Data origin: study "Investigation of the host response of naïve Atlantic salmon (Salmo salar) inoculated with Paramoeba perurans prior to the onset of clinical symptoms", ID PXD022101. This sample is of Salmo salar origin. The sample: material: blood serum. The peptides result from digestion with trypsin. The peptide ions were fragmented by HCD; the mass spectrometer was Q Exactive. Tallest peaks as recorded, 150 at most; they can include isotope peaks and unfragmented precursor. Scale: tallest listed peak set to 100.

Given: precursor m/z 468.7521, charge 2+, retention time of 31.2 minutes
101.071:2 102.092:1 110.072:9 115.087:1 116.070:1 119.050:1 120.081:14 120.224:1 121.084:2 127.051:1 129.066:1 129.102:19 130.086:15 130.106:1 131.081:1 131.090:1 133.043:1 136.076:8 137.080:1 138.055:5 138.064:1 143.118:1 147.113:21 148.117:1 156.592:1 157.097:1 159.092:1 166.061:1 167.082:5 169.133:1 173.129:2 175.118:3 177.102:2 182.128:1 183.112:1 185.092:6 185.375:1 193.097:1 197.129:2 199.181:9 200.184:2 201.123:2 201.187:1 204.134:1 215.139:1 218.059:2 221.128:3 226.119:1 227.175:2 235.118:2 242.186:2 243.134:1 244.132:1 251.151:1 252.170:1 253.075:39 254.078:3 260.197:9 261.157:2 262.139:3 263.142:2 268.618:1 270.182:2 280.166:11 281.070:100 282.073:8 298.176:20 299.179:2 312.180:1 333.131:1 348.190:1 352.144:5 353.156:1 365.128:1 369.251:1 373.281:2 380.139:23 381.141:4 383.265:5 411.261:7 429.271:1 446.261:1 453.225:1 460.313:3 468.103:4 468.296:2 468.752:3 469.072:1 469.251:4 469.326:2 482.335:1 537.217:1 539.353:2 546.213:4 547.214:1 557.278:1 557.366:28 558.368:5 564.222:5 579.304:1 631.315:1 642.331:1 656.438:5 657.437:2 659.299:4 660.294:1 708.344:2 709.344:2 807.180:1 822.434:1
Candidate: C[+39.9949]HVPSLLK
Estimated confidence: moderate, 75%
Explained peaks: [(110.072, "Imm-H"), (129.102, "y1-18"), (130.086, "y1-17"), (130.106, "y1-18 M+1"), (131.090, "y1-17 M+1"), (147.113, "y1"), (148.117, "y1 M+1"), (157.097, "internal-PS-28"), (167.082, "internal-PS-18"), (169.133, "internal-VP-28"), (173.129, "internal-SL-28"), (183.112, "internal-SL-18"), (185.092, "internal-PS"), (197.129, "internal-VP"), (199.181, "internal-LL-28"), (200.184, "internal-LL-28 M+1"), (201.123, "internal-SL"), (227.175, "internal-LL"), (242.186, "y2-18"), (253.075, "a2"), (254.078, "a2 M+1"), (260.197, "y2"), (270.182, "y5-18^2"), (280.166, "internal-PSL-18"), (281.070, "b2"), (282.073, "b2 M+1"), (298.176, "internal-PSL"), (299.179, "internal-PSL M+1"), (352.144, "a3"), (373.281, "y3"), (380.139, "b3"), (381.141, "b3 M+1"), (411.261, "internal-PSLL"), (460.313, "y4"), (468.752, "precursor^2"), (469.251, "precursor^2 M+1"), (539.353, "y5-18"), (546.213, "b5-18"), (547.214, "b5-18 M+1"), (557.366, "y5"), (558.368, "y5 M+1"), (564.222, "b5"), (656.438, "y6"), (657.437, "y6 M+1"), (659.299, "b6-18")]